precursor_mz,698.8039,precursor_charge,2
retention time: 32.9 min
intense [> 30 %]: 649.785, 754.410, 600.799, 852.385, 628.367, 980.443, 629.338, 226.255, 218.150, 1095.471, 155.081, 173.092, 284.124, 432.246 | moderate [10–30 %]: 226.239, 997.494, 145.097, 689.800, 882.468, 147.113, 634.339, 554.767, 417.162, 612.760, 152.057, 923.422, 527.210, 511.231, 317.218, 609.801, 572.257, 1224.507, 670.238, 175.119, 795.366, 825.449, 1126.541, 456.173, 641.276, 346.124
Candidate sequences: {"ATEDGAGS[Phospho]PVDVAK": "99%"}
Modifications: phosphorylation on S8
Calculated monoisotopic mass: 1395.5919 Da
Precursor error: +1.0 ppm
Share of listed intensity explained: 63%
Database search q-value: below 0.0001
Ion assignments: a2 = 145.10, y1 = 147.11, b2-H2O = 155.08, b2 = 173.09, y2 = 218.15, b3-H2O = 284.12, y3 = 317.22, internal TED = 346.12, b4 = 417.16, y4 = 432.25, b5-H2O = 456.17, b6-H2O = 527.21, y12^2+ = 612.76, y6 = 628.37, p-H2O^2+ = 689.80, y8-H3PO4 = 754.41, y7 = 795.37, y9-H3PO4 = 825.45, y8 = 852.39, y10-H3PO4 = 882.47, y9 = 923.42, y10 = 980.44, y11-H3PO4 = 997.49, y11 = 1095.47, y12-H3PO4 = 1126.54, y12 = 1224.51

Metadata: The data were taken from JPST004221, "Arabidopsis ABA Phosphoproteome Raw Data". Sample: Arabidopsis thaliana. Sample details: strain: Col-0; genotype: wild type; material: root; treatment: abscisic acid (ABA); dose: 50 µM; time: 0 min; extract: phosphopeptide enrichment (HAMMOC). The peptides come from proteins digested with trypsin. Fragmentation by HCD; spectra measured on Q Exactive.